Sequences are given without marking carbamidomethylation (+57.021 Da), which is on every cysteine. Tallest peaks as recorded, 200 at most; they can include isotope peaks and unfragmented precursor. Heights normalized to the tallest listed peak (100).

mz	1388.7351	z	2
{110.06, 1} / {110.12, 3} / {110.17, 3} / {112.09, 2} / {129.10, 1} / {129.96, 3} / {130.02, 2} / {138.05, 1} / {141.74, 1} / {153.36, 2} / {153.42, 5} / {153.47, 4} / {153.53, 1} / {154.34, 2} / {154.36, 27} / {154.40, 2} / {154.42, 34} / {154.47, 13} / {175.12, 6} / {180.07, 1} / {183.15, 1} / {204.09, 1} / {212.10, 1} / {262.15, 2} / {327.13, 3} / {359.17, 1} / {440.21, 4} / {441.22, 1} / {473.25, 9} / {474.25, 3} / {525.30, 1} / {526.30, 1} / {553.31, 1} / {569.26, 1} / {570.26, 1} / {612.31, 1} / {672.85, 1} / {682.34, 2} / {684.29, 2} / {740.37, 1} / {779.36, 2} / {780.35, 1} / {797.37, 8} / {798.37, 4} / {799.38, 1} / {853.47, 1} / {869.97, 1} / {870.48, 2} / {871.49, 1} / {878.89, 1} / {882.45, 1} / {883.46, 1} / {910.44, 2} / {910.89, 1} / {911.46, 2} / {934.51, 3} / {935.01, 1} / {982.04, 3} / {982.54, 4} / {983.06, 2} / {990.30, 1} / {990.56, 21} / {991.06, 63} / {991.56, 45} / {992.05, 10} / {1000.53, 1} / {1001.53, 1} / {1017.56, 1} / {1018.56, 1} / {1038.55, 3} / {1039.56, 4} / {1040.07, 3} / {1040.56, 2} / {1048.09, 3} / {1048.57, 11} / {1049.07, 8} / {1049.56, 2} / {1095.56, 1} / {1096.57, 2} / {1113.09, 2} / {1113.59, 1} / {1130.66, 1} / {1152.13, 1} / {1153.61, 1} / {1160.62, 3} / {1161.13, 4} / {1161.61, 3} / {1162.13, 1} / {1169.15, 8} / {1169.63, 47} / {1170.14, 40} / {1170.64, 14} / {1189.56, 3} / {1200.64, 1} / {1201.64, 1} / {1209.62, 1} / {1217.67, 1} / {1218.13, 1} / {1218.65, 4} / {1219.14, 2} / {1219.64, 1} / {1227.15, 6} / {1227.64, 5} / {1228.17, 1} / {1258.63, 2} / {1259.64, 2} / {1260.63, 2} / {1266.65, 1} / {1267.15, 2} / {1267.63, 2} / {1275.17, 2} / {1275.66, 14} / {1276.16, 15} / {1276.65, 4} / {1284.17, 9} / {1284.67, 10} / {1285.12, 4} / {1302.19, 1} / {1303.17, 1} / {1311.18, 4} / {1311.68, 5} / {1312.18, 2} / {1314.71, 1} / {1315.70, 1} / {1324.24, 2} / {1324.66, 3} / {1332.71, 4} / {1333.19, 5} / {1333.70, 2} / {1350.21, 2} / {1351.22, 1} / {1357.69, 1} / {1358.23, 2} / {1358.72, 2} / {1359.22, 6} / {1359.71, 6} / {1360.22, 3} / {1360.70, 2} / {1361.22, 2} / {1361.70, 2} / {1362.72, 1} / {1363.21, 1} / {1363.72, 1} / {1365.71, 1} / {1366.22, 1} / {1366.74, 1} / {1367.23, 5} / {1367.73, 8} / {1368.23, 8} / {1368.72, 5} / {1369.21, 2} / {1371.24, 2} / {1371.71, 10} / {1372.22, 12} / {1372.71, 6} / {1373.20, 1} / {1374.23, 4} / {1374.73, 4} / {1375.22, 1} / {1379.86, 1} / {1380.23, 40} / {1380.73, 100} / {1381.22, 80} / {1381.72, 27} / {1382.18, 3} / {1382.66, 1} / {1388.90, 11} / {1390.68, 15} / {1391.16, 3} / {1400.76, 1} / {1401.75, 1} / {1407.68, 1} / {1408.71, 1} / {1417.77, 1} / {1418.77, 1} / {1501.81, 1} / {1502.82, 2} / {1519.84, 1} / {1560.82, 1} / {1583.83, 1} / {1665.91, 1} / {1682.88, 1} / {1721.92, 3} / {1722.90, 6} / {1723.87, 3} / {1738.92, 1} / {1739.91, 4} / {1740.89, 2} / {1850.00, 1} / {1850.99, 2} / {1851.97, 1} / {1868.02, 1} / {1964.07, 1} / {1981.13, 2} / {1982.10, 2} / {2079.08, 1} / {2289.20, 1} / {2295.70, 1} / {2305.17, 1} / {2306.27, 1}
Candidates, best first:
* LPNDLEDLKGYTSLSLFLQRPNSR | probable
Mods: none
Molecular formula: C123H198N34O39
Theoretical neutral mass: 2775.4555 Da
Precursor mass error: +0.0 ppm
From protein: Laminin subunit alpha-3 (LAMA3, Q16787)
Position in protein: 2403-2426
Species: Homo sapiens
Precursor neutral mass: 2775.456 Da
Residues whose order the peaks leave open: L1-D4, L5-E6, S13-L14, L18-R20, P21-N22
Fragment ions: 175.12 (y1), 262.15 (y2), 473.25 (y4), 870.48 (y7), 1017.56 (y8), 1130.66 (y9), 1217.67 (y10), 1417.77 (y12), 1738.92 (y15), 869.97 (y15(2+)), 990.56 (y17(2+)), 1048.09 (y18(2+)), 1169.15 (y20(2+)), 440.21 (b4), 682.34 (b6), 797.37 (b7), 910.44 (b8), 1038.55 (b9), 1095.56 (b10), 1258.63 (b11), 359.17 (y3-17), 612.31 (y5-17), 740.37 (y6-17), 853.47 (y7-17), 1000.53 (y8-17), 1200.64 (y10-17), 1400.76 (y12-17), 1501.81 (y13-17), 1721.92 (y15-17), 1850.00 (y16-17), 982.04 (y17-17(2+)), 1039.56 (y18-17(2+)), 1160.62 (y20-17(2+)), 1218.13 (y21-17(2+)), 1275.17 (y22-17(2+)), 779.36 (b7-18), 780.35 (b7-17), 183.15 (a2), 882.45 (a8), 1380.23 (precursor-17(2+)), 327.13 (internal-PND), 569.26 (internal-PNDLE), 684.29 (internal-PNDLED), 112.09 (imm(R-17)), 441.22 (b4 13C), 474.25 (y4 13C), 570.26 (internal-PNDLE 13C), 798.37 (b7 13C), 799.38 (b7 13C2), 871.49 (y7 13C), 883.46 (a8 13C), 982.54 (y17-17(2+) 13C), 1001.53 (y8-17 13C), 1040.07 (y18-17(2+) 13C), 1096.57 (b10 13C), 1161.13 (y20-17(2+) 13C), 1201.64 (y10-17 13C), 1259.64 (b11 13C), 1380.73 (precursor-17(2+) 13C), 1381.22 (precursor-17(2+) 13C2), 1381.72 (precursor-17(2+) 13C3), 1418.77 (y12 13C), 1502.82 (y13-17 13C), 1850.99 (y16-17 13C)

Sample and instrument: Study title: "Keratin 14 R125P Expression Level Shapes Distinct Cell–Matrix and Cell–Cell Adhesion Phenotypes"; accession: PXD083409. The sample comes from Homo sapiens. Protease used: trypsin. The instrument was Q Exactive HF.